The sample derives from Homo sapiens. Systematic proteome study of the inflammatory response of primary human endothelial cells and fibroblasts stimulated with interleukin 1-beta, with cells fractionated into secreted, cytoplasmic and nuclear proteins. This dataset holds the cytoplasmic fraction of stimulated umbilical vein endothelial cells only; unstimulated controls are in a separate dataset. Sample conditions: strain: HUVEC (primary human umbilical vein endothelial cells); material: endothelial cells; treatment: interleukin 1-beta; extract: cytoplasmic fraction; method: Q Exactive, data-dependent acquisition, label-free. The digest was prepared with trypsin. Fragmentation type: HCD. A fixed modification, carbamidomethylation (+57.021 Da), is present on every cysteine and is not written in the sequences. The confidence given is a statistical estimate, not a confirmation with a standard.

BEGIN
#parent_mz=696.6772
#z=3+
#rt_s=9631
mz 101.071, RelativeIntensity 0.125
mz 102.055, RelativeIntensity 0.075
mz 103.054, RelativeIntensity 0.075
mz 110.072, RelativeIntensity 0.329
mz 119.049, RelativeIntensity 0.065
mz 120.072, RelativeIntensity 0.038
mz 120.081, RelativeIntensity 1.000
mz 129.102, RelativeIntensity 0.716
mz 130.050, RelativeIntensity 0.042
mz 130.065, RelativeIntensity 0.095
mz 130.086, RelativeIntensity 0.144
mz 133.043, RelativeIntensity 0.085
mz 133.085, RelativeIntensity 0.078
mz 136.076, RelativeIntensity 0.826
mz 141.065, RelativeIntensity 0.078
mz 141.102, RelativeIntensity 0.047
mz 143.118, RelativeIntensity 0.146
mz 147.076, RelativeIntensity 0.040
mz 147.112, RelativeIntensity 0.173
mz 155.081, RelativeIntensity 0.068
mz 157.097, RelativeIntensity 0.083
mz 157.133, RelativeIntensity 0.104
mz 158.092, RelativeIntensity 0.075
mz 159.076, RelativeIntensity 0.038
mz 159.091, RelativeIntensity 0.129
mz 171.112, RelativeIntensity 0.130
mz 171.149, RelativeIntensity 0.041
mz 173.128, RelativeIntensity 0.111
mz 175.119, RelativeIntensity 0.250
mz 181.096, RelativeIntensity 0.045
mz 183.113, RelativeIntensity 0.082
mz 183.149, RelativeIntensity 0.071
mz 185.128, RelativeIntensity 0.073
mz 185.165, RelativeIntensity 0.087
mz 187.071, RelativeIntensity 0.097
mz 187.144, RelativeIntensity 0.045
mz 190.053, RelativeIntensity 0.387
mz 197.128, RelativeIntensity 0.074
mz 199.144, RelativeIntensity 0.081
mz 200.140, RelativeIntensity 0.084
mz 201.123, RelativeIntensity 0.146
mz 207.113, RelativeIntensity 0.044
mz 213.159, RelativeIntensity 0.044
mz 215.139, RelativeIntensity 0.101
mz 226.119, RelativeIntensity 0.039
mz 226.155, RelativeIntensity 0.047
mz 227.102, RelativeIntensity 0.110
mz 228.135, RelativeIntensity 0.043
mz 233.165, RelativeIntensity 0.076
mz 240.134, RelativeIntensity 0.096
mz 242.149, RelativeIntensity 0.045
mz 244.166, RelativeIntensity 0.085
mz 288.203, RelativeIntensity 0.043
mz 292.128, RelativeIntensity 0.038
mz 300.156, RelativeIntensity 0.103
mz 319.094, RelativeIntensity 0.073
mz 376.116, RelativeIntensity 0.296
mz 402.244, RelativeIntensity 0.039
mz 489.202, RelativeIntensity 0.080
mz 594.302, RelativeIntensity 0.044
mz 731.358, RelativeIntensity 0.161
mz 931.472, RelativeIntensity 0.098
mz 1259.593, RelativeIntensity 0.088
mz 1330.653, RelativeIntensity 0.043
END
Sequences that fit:
1) [Acetyl]-M[Oxidation]EGLVVAAGGDVSLHNFSAR 99%
PTMs: acetylation on the N-terminus and oxidation on M1
Molecular formula: C89H142N26O30S
Theoretical neutral mass: 2087.0106 Da
Explained intensity: 38%
From protein: Proteasome assembly chaperone 4 (PSMG4, Q5JS54)
Position in protein: 1-20
Precursor neutral mass: 2087.010 Da
Order not fixed by the main ion series: V5-A7, G9-V12, S13-L14, N16-A19
What each peak is:
175.119 y1
594.302 y5
731.358 y6
931.472 y8
1259.593 y12
1330.653 y13
190.053 b1
319.094 b2
376.116 b3
489.202 b4
158.092 y1-NH3
242.149 int VAA
300.156 int EGL
102.055 imm E
110.072 imm H
120.081 imm F